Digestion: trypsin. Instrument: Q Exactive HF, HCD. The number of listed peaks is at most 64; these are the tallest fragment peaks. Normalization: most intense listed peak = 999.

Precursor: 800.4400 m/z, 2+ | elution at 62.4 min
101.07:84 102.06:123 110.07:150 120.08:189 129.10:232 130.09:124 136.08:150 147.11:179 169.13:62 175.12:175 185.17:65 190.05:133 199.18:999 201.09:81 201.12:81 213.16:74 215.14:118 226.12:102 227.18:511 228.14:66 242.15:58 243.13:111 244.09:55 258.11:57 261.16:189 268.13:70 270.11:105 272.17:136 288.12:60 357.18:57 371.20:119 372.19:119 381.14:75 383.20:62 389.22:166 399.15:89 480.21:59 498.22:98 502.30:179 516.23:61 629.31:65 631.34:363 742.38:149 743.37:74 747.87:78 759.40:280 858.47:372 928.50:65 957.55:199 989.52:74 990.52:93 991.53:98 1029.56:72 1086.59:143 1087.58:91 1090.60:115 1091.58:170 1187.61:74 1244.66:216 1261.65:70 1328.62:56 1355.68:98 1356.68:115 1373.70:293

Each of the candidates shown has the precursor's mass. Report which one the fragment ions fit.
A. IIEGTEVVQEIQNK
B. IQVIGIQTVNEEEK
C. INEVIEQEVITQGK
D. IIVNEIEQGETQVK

(A)
Matches (b and y ions) = 12 for A, 2 for B, 3 for C and 3 for D.

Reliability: 99%
Explained peaks:
ion	m/z
a2	199.18
b2	227.18
y7	858.47
y5	631.34
y12	1373.70
y6	759.40
y1-H2O	129.10
y11	1244.66
y8	957.55
y2	261.16
y4	502.30
y1	147.11
y3	389.22
y6-NH3	742.38
y9	1086.59
y1-NH3	130.09
imm E	102.06
y3-NH3	372.19
internal-IE-CO	215.14
y12-NH3	1356.68
internal-IE	243.13
internal-EGT-H2O	270.11
y12-H2O	1355.68
imm Q	101.07
internal-VQ	228.14
internal-EGT	288.12
internal-IQ	242.15
internal-VQE	357.18
internal-QE	258.11